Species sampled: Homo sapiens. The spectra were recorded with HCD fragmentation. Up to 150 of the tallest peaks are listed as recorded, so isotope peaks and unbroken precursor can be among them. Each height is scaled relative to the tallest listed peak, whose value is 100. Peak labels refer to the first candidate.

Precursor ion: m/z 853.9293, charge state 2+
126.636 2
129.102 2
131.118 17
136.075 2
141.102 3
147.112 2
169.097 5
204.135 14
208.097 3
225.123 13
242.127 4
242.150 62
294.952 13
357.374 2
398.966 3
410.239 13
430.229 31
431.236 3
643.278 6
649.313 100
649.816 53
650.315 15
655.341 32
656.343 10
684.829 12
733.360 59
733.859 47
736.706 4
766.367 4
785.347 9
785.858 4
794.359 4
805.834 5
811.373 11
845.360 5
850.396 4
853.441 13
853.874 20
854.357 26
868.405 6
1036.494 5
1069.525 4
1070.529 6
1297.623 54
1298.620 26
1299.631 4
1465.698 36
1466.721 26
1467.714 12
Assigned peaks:
mz,ion
147.112,y1 +K
204.135,y2 +G
430.229,y4 +PE
655.341,y6 +PQ
1069.525,y10
1297.623,y12 +PM
649.313,y12²⁺
684.829,y13²⁺ +A
1465.698,y14 +P
733.360,y14²⁺
242.150,b2 +LQ
410.239,b4 +PA
129.102,y1-H2O
766.367,y7-NH3
225.123,b2-NH3
141.102,PA-CO internal
169.097,PA internal
431.236,y4+i
649.816,y12²⁺+i
650.315,y12²⁺+2i
656.343,y6+i
733.859,y14²⁺+i
1070.529,y10+i
1298.620,y12+i
1299.631,y12+2i
Match: LQPAPMGTQQPQPEGK
Confidence in the match: 99%
Other candidates: none close
Modifications: none; Molecular formula: C73H119N21O24S; Monoisotopic mass: 1705.8458 Da; Precursor error: -1.0 ppm; Intensity explained: 75%; Precursor neutral mass: 1705.844 Da; Stretches of unproven order: L1-Q2, P5-M6, G7-Q10, P11-Q12, P13-E14